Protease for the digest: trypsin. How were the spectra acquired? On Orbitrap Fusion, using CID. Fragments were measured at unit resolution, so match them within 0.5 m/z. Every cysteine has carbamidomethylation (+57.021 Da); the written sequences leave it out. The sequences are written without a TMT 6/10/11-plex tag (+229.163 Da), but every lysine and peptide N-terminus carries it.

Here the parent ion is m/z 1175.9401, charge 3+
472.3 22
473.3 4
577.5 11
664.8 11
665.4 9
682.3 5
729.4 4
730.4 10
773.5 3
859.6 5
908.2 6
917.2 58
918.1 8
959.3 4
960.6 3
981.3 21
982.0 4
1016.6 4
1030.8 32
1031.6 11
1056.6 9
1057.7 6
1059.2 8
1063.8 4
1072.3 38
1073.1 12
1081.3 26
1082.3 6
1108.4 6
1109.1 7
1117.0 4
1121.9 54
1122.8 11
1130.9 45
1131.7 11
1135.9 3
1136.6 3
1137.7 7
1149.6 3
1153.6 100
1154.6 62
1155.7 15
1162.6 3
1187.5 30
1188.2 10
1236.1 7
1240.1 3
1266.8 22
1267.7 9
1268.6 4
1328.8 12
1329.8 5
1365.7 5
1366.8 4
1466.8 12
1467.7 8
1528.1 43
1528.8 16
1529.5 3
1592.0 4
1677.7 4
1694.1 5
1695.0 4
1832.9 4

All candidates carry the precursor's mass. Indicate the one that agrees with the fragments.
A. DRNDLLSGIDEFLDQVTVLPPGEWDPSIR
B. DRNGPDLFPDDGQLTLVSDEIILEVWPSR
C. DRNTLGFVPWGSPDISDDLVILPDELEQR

A: DRNDLLSGIDEFLDQVTVLPPGEWDPSIR.

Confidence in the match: 99%
Fragment matches:
- 472.3: y4
- 577.5: y10^2+
- 664.8: b10^2+
- 729.4: b11^2+
- 730.4: b4
- 773.5: y6
- 859.6: b13^2+
- 917.2: b14^2+
- 981.3: b15^2+
- 1030.8: b16^2+
- 1056.6: y9
- 1057.7: y9 isotope
- 1072.3: b17-18^2+
- 1081.3: b17^2+
- 1121.9: b18-18^2+
- 1130.9: b18^2+
- 1153.6: y10
- 1154.6: y10 isotope
- 1187.5: b19^2+
- 1266.8: y11
- 1267.7: y11 isotope
- 1328.8: b10
- 1329.8: b10 isotope
- 1365.7: y12
- 1366.8: y12 isotope
- 1466.8: y13
- 1467.7: y13 isotope
- 1528.1: b25^2+
- 1832.9: b14